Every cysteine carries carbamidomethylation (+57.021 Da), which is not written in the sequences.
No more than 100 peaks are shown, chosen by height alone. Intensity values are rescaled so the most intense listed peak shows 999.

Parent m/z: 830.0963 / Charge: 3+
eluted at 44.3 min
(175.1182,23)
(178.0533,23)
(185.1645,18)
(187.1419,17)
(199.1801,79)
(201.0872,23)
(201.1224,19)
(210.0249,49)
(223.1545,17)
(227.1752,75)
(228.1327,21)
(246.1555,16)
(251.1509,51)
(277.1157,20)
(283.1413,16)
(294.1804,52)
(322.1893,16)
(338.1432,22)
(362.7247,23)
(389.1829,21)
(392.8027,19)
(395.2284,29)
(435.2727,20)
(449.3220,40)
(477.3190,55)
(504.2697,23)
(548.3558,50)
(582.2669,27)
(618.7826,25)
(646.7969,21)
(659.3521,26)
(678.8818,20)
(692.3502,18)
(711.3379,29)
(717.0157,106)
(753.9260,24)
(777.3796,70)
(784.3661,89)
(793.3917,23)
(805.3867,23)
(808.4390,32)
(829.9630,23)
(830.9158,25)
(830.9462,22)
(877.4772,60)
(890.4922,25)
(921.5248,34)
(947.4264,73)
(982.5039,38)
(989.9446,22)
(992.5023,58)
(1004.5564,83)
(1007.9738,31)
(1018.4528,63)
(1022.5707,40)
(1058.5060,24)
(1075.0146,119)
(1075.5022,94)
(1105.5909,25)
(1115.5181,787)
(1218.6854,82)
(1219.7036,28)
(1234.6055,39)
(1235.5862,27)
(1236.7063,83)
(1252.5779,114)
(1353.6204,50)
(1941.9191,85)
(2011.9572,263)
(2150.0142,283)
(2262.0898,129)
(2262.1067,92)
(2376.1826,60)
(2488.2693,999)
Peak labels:
- 294.1804: y2 +FK
- 395.2284: y3 +T
- 784.3661: y7
- 947.4264: y8 +Y
- 1115.5181: y10 +PA
- 1252.5779: y11 +H
- 1353.6204: y12 +T
- 2011.9572: y18
- 1075.0146: y19(2+) +H
- 717.0157: y19(3+)
- 2262.1067: y20 +L
- 227.1752: b2 +LL
- 477.3190: b4 +LH
- 548.3558: b5 +A
- 808.4390: b7 +EM
- 921.5248: b8 +L
- 1022.5707: b9 +T
- 1236.7063: b11 +IT
- 1004.5564: b9-H2O
- 1218.6854: b11-H2O
- 199.1801: a2
- 449.3220: a4
- 2488.2693: parent
- 201.0872: internal-AE
- 223.1545: internal-LH-CO
- 251.1509: internal-LH
- 322.1893: internal-LHA
- 338.1432: internal-HAE
- 389.1829: internal-PAYG
- 435.2727: internal-LLHA
Ranked matches:
1) LLLHAEMLTITHPAYGNSMTFK, probability 0.99
Elemental formula: C113H178N28O31S2
Mass error: +0.7 ppm
Matched intensity: 67%
Cleavages seen: 14 of 21
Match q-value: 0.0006
Measured neutral mass: 2487.267 Da
Stretches of unproven order: E6-M7, P13-A14, G16-M19, F21-K22

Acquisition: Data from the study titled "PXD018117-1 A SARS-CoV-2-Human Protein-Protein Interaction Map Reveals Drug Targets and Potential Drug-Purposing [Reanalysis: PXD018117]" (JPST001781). Tagged SARS-CoV-2 proteins expressed in human cells, affinity purified with interacting host proteins, digested and analysed by LC-MS/MS on a Q Exactive Plus; results processed with MaxQuant. The enzyme used for digestion was trypsin. Spectrometer: Q Exactive Plus.